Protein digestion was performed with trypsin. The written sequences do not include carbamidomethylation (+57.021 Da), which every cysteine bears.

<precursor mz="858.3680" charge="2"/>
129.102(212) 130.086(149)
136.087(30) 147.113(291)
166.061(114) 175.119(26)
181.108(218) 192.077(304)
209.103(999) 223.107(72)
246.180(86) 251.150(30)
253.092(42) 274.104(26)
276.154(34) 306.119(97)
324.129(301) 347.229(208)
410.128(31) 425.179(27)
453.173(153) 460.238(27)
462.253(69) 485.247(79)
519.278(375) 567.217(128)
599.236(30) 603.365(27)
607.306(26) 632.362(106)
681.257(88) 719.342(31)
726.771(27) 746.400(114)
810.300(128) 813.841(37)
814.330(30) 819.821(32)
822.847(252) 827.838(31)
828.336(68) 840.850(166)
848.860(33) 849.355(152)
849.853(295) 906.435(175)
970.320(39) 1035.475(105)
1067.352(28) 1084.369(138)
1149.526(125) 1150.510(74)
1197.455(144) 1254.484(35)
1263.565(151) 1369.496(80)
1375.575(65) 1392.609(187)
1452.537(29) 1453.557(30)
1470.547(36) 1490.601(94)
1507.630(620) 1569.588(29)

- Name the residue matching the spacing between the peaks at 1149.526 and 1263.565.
  A residue mass of 114.043, that of asparagine (N), matches the observed gap of 114.039.

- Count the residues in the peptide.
  The peptide has 15 residues.

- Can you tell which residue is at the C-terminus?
  That is lysine (K).

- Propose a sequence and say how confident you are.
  {"AHDENNECNIGDTVK": 0.99}

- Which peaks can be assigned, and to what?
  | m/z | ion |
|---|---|
| 129.10 | y1-H2O |
| 130.09 | y1-NH3 |
| 147.11 | y1 |
| 181.11 | a2 |
| 209.10 | b2 |
| 246.18 | y2 |
| 253.09 | HD internal |
| 274.10 | GDT internal |
| 306.12 | b3-H2O |
| 324.13 | b3 |
| 347.23 | y3 |
| 425.18 | a4 |
| 453.17 | b4 |
| 462.25 | y4 |
| 519.28 | y5 |
| 567.22 | b5 |
| 599.24 | b10^2 |
| 632.36 | y6 |
| 681.26 | b6 |
| 726.77 | b13-H2O^2 |
| 746.40 | y7 |
| 810.30 | b7 |
| 813.84 | y14-H2O^2 |
| 814.33 | y14-NH3^2 |
| 822.85 | y14^2 |
| 849.36 | p-H2O^2 |
| 849.85 | p-NH3^2 |
| 906.44 | y8 |
| 970.32 | b8 |
| 1035.48 | y9 |
| 1067.35 | b9-NH3 |
| 1084.37 | b9 |
| 1149.53 | y10 |
| 1197.46 | b10 |
| 1254.48 | b11 |
| 1263.57 | y11 |
| 1369.50 | b12 |
| 1375.58 | y12-NH3 |
| 1392.61 | y12 |
| 1452.54 | b13-H2O |
| 1470.55 | b13 |
| 1490.60 | y13-NH3 |
| 1507.63 | y13 |

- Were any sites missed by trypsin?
  Missed cleavages: none.

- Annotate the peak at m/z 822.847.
  The peak at m/z 822.847 is assigned to y14^2, which represents the last 14 residues (HDENNECNIGDTVK), charge 2+.